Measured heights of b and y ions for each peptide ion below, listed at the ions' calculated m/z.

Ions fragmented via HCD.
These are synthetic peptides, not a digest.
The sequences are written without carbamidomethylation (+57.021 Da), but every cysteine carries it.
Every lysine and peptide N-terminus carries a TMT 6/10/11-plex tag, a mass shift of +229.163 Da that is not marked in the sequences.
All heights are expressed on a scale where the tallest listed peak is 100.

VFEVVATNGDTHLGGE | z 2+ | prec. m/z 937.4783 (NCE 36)
148.060 ... 5 (y1)
205.082 ... 7 (y2)
262.103 ... 4 (y3)
329.239 ... 49 (b1)
375.187 ... 8 (y4)
476.307 ... 22 (b2)
512.246 ... 30 (y5)
605.350 ... 81 (b3)
613.294 ... 16 (y6)
704.418 ... 99 (b4)
750.388 ... 27 (b12 2+)
785.342 ... 3 (y8)
803.486 ... 100 (b5)
806.930 ... 8 (b13 2+)
835.441 ... 10 (b14 2+)
863.952 ... 3 (b15 2+)
874.524 ... 64 (b6)
975.571 ... 24 (b7)
1089.614 ... 8 (b8)
1146.636 ... 4 (b9)
1261.663 ... 28 (b10)
1362.710 ... 19 (b11)

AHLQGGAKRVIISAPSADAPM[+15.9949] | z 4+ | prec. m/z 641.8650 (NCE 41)
166.053 ... 33 (y1)
263.106 ... 100 (y2)
301.207 ... 3 (b1)
334.143 ... 3 (y3)
340.208 ... 1 (b4 2+)
459.954 ... 2 (b9 3+)
492.977 ... 2 (b10 3+)
530.672 ... 4 (b11 3+)
568.366 ... 4 (b12 3+)
597.377 ... 14 (b13 3+)
621.056 ... 12 (b14 3+)
653.407 ... 3 (b15 3+)
679.409 ... 2 (b4)
682.418 ... 8 (b16 3+)
689.428 ... 1 (b9 2+)
706.097 ... 3 (b17 3+)
738.962 ... 1 (b10 2+)
744.439 ... 27 (b18 3+)
795.504 ... 4 (b11 2+)
852.046 ... 2 (b12 2+)
895.562 ... 4 (b13 2+)
931.080 ... 3 (b14 2+)

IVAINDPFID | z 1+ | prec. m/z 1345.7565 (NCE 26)
343.254 ... 5 (b1)
442.323 ... 8 (b2)
491.250 ... 2 (y4)
513.360 ... 12 (b3)
626.444 ... 18 (b4)
740.487 ... 11 (b5)
855.514 ... 100 (b6)
904.441 ... 1 (y8)
952.567 ... 2 (b7)
1003.509 ... 2 (y9)
1099.635 ... 11 (b8)
1212.719 ... 25 (b9)

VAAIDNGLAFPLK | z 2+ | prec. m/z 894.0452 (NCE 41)
329.239 ... 60 (b1)
376.276 ... 64 (y1)
400.276 ... 73 (b2)
471.313 ... 79 (b3)
489.360 ... 11 (y2)
584.397 ... 24 (b4)
586.413 ... 100 (y3)
699.424 ... 45 (b5)
733.481 ... 26 (y4)
804.518 ... 11 (y5)
813.467 ... 14 (b6)
870.488 ... 41 (b7)
917.602 ... 2 (y6)
974.624 ... 3 (y7)
983.572 ... 24 (b8)
1054.609 ... 20 (b9)
1088.667 ... 3 (y8)
1201.678 ... 5 (b10)
1203.693 ... 2 (y9)
1316.778 ... 1 (y10)